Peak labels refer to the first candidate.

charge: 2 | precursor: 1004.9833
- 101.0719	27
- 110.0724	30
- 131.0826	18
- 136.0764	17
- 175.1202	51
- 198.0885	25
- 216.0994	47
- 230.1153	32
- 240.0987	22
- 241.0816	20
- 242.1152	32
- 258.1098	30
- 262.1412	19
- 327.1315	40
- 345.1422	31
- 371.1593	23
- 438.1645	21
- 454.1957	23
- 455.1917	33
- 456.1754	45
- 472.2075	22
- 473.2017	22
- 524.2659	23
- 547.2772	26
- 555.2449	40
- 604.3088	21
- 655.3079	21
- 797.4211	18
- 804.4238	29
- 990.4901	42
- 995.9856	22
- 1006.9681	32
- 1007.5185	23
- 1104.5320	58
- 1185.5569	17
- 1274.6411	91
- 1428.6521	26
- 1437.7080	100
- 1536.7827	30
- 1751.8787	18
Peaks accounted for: a1 101.0719, Y immonium 136.0764, y1 175.1202, internal SQ-H2O 198.0885, internal SQ 216.0994, a2 230.1153, b2-H2O 240.0987, b2-NH3 241.0816, b2 258.1098, b3-H2O 327.1315, b3 345.1422, b4-H2O 455.1917, b4-NH3 456.1754, b4 473.2017, b5-NH3 555.2449, y5 604.3088, y7 804.4238, y9 990.4901, parent-H2O^2 995.9856, y10 1104.5320, y12 1274.6411, y13 1437.7080, y14 1536.7827, y16 1751.8787
Sequence: QESQVYGLNGESINSIDR, 99%
Mods: none
Share of listed intensity explained: 70%
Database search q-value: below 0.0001
Taxon: Candida albicans
Measured neutral mass: 2007.952 Da

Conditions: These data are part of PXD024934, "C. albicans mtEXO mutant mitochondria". The sample material stems from Candida albicans. Sample conditions: material: isolated mitochondria; extract: FASP trypsin digest. Digest: trypsin. Instrument: LTQ Orbitrap Elite; fragmentation: HCD.